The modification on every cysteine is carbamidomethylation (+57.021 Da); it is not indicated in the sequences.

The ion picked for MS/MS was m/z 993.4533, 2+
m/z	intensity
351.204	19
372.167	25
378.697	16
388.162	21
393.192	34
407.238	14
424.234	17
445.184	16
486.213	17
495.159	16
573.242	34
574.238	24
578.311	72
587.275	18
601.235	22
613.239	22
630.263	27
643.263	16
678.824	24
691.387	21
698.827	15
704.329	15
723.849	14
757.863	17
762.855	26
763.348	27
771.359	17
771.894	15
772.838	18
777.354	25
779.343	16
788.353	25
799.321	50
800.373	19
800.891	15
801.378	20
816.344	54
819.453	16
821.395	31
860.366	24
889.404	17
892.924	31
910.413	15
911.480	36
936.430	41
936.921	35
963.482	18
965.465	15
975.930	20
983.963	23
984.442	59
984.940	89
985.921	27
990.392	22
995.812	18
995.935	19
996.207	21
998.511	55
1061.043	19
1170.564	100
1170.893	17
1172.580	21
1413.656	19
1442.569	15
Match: NSWGQGWGDQGYIKM(ox)SR, 0.99
Chemical formula: C86H124N26O27S
Calculated monoisotopic mass: 1984.8850 Da
Error: +3.5 ppm
Matched intensity: 43%
Observed mass: 1984.892 Da
Residues the ladder does not order: S2-W3, G8-D9, Q10-R17
Identified fragments: 372.167 = internal WGQ; 388.162 = b3; 445.184 = b4; 573.242 = b5; 613.239 = b6-NH3; 630.263 = b6; 678.824 = y11++; 698.827 = y12-NH3++; 762.855 = y13-NH3++; 771.359 = y13++; 788.353 = a7; 799.321 = b7-NH3; 816.344 = b7; 936.430 = y16++; 984.442 = prec-H2O++; 984.940 = prec-NH3++; 998.511 = y8; 1170.564 = y10; 1413.656 = y12

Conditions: The biological source of the sample is Adineta vaga. Recorded for this sample: material: whole animal soluble protein extract. Digestion: trypsin. Measurements were performed with timsTOF Pro as the instrument.